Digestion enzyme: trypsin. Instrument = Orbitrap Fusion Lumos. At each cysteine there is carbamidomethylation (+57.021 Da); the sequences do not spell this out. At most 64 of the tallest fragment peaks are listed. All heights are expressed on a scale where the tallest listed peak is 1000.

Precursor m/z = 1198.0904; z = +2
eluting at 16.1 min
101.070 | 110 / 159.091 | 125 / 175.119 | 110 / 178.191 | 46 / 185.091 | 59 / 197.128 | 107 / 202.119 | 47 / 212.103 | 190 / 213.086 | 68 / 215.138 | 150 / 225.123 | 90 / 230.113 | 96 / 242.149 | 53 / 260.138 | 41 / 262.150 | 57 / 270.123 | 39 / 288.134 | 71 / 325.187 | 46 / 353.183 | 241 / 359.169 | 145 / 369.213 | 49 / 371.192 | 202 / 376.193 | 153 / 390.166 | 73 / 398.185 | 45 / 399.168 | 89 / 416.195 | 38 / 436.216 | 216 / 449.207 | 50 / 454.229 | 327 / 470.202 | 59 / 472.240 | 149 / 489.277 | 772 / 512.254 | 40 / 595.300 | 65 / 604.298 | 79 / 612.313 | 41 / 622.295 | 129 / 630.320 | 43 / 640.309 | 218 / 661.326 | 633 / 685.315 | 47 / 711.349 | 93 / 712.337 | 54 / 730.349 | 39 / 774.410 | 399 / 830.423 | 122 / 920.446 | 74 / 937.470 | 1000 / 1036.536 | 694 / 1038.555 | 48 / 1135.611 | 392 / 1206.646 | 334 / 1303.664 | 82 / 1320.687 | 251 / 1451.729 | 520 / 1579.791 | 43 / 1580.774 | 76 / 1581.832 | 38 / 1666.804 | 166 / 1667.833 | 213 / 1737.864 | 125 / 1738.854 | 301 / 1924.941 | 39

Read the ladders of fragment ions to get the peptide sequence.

A precursor at m/z 1198.0904 with charge 2+ means a neutral mass of 2394.166 Da.

y series, C-terminal residue first, counted from water plus a proton (19.018):
y1 175.119: +156.101 = R
y2 262.150: +87.031 = S
y3 376.193: +114.043 = N
y4 489.277: +113.084 = L/I
y5 604.298: +115.021 = D
y6 661.326: +57.028 = G
y7 774.410: +113.084 = L/I
y8 937.470: +163.060 = Y
y9 1036.536: +99.066 = V
y10 1135.611: +99.075 = V
y11 1206.646: +71.035 = A
y12 1320.687: +114.041 = N
y13 1451.729: +131.042 = M
y14 1579.791: +128.062 = Q
y15 1666.804: +87.013 = S
From the last y ion to the whole peptide (MH+): 728.37 = a gap, not read here

Here is the b series, read from the N-terminus and starting from a proton (1.007):
b? 371.192: +370.185 = a gap, not read here
b? 472.240: +101.048 = T

From b 472.240, y 1666.804 and the neutral mass: 257.14 = tentatively E + K, or R + T, order unknown

The steps fix {370.185}T{257.14}SQMNAVVYLGDLNSR, where a mass stands for residues that they leave open. I and L are not distinguished.

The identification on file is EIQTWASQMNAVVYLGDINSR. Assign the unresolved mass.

370.185: EIQ, 370.185 by calculation
257.14: WA, 257.116 by calculation
The peptide's calculated mass is 2394.164 Da.

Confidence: 99%
Peak identities:
* 101.070 = imm(Q)
* 159.091 = imm(W)
* 175.119 = y1
* 202.119 = internal QT-CO
* 212.103 = internal QT-H2O
* 215.138 = a2
* 225.123 = b2-H2O
* 230.113 = internal QT
* 242.149 = internal IQ
* 260.138 = internal TW-CO
* 262.150 = y2
* 270.123 = internal TW-H2O
* 288.134 = internal TW
* 353.183 = b3-H2O
* 359.169 = y3-NH3
* 371.192 = b3
* 376.193 = y3
* 416.195 = internal QTW
* 454.229 = b4-H2O
* 472.240 = b4
* 489.277 = y4
* 604.298 = y5
* 640.309 = b5-H2O
* 661.326 = y6
* 711.349 = b6-H2O
* 774.410 = y7
* 920.446 = y8-NH3
* 937.470 = y8
* 1036.536 = y9
* 1135.611 = y10
* 1206.646 = y11
* 1303.664 = y12-NH3
* 1320.687 = y12
* 1451.729 = y13
* 1579.791 = y14
* 1666.804 = y15
* 1737.864 = y16